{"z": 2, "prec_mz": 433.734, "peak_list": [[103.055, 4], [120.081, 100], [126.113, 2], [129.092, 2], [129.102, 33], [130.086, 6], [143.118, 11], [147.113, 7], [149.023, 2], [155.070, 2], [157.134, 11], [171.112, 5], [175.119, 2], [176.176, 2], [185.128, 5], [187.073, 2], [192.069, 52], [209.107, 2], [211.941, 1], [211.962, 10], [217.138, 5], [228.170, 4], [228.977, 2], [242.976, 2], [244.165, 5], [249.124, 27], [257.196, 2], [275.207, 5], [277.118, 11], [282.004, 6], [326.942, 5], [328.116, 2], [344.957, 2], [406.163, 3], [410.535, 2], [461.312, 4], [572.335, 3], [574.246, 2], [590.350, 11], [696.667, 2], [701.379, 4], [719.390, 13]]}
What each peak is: 147.113 [y1 +K], 275.207 [y2 +K], 461.312 [y4 +SV], 590.350 [y5 +E], 719.390 [y6 +E], 277.118 [b2 +FE], 406.163 [b3 +E], 129.102 [y1-18], 130.086 [y1-17], 257.196 [y2-18], 572.335 [y5-18], 701.379 [y6-18], 574.246 [b5-18], 249.124 [a2], 228.170 [int VK], 120.081 [immonium F]
Rank 1: FEESVKK
Assignment confidence: very strong
PTMs: none
Formula: C39H63N9O13
Share of listed intensity explained: 62%
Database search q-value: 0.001
From protein: Asparagine synthetase [glutamine-hydrolyzing] 1 (asnB, P54420)
Location: 430-436
Precursor neutral mass: 865.453 Da
Termini: one end was not made by the enzyme
Order not fixed by the main ion series: S4-V5

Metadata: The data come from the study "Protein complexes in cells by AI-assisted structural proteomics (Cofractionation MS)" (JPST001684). Sample from Bacillus subtilis subsp. subtilis str. 168. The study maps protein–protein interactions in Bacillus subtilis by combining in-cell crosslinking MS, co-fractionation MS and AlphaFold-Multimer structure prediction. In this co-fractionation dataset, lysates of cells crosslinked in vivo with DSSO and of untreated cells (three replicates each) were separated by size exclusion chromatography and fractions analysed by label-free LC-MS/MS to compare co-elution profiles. Cleaved with trypsin. The data come from Q Exactive.